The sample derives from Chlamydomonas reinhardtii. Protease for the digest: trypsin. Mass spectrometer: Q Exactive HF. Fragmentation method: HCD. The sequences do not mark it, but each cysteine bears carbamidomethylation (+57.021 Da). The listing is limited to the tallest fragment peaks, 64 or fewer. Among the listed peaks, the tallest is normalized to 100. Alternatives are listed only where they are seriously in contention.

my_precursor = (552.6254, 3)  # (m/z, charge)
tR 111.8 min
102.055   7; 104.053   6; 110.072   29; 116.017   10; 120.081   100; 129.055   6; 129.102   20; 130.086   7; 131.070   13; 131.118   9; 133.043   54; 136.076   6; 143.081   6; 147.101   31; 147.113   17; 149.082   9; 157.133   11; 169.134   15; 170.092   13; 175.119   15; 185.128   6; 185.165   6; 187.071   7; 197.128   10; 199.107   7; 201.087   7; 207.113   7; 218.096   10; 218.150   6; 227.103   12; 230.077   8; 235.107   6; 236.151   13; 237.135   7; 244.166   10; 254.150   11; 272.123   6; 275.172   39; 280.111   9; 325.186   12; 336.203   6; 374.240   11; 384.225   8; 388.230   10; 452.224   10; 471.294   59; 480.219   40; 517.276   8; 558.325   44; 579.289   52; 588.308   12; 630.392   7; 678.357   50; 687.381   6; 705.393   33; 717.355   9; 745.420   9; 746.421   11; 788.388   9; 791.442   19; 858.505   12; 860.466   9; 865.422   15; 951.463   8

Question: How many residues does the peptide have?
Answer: Residues: 15.

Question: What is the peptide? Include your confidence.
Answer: DNLHVVLCFSPVGAK 99%

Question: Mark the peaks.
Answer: H immonium (110.072) | F immonium (120.081) | y1-18 (129.102) | y1-17 (130.086) | C(cam) immonium (133.043) | y1 (147.113) | internal-PV-28 (169.134) | internal-PV (197.128) | internal-FS-28 (207.113) | y2 (218.150) | b2 (230.077) | internal-FS (235.107) | y5^2 (236.151) | internal-HV (237.135) | internal-PVG (254.150) | y3 (275.172) | internal-PVGA (325.186) | internal-HVV (336.203) | y4 (374.240) | a4 (452.224) | y5 (471.294) | b4 (480.219) | y6 (558.325) | b5 (579.289) | b6 (678.357) | y7-18 (687.381) | y7 (705.393) | b7 (791.442) | y8 (865.422) | b8 (951.463)

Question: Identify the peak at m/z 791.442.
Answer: m/z 791.442 is b7: the first 7 residues (DNLHVVL), charge 1+.

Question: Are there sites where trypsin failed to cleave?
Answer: None were missed.